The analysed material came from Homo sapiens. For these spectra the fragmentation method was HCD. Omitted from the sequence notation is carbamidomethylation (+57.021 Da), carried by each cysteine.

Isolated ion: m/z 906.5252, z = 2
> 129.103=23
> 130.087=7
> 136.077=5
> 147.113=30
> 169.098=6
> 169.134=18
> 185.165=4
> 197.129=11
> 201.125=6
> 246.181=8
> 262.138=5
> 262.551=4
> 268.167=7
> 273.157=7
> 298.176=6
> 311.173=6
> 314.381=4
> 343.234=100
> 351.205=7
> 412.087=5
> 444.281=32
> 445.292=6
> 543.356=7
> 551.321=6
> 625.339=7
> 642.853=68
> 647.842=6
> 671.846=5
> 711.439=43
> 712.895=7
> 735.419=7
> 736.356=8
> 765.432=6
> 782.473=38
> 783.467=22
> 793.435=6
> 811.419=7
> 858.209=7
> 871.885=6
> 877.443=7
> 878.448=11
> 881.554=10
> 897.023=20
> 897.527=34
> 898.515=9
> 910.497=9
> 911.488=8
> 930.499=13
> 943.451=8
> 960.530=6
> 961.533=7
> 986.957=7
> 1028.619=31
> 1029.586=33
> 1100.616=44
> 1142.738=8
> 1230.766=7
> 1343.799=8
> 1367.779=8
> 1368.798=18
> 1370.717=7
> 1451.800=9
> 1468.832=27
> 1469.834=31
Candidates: {"KGSPVNSLFVAPAVTPVK picked at isotope +1": "90%"}
Molecular formula: C84H139N21O23 | Monoisotopic mass: 1810.0353 Da | Intensity explained: 66% | Bonds covered: 10 of 17 | Source protein: Cyclic GMP-AMP phosphodiesterase SMPDL3A (SMPDL3A, Q92484) | Position in protein: 306-323
Interpreted peaks:
> 129.103=23 <y1-H2O>
> 130.087=7 <y1-NH3>
> 136.077=5 <?>
> 147.113=30 <y1>
> 169.098=6 <b2-NH3>
> 169.134=18 <internal PV-CO>
> 185.165=4 <?>
> 197.129=11 <internal PV>
> 201.125=6 <internal SL>
> 246.181=8 <y2>
> 262.138=5 <?>
> 262.551=4 <?>
> 268.167=7 <internal VAP>
> 273.157=7 <b3>
> 298.176=6 <internal VTP>
> 311.173=6 <internal PVN>
> 314.381=4 <?>
> 343.234=100 <y3>
> 351.205=7 <?>
> 412.087=5 <?>
> 444.281=32 <y4>
> 445.292=6 <?>
> 543.356=7 <y5>
> 551.321=6 <?>
> 625.339=7 <?>
> 642.853=68 <?>
> 647.842=6 <?>
> 671.846=5 <?>
> 711.439=43 <y7>
> 712.895=7 <?>
> 735.419=7 <?>
> 736.356=8 <?>
> 765.432=6 <b8-H2O>
> 782.473=38 <y8>
> 783.467=22 <?>
> 793.435=6 <?>
> 811.419=7 <?>
> 858.209=7 <?>
> 871.885=6 <?>
> 877.443=7 <?>
> 878.448=11 <?>
> 881.554=10 <y9>
> 897.023=20 <precursor-H2O++>
> 897.527=34 <precursor-NH3++>
> 898.515=9 <?>
> 910.497=9 <?>
> 911.488=8 <?>
> 930.499=13 <b9>
> 943.451=8 <?>
> 960.530=6 <?>
> 961.533=7 <?>
> 986.957=7 <?>
> 1028.619=31 <y10>
> 1029.586=33 <b10>
> 1100.616=44 <b11>
> 1142.738=8 <?>
> 1230.766=7 <?>
> 1343.799=8 <?>
> 1367.779=8 <b14>
> 1368.798=18 <?>
> 1370.717=7 <?>
> 1451.800=9 <b15-NH3>
> 1468.832=27 <b15>
> 1469.834=31 <b15 iso1>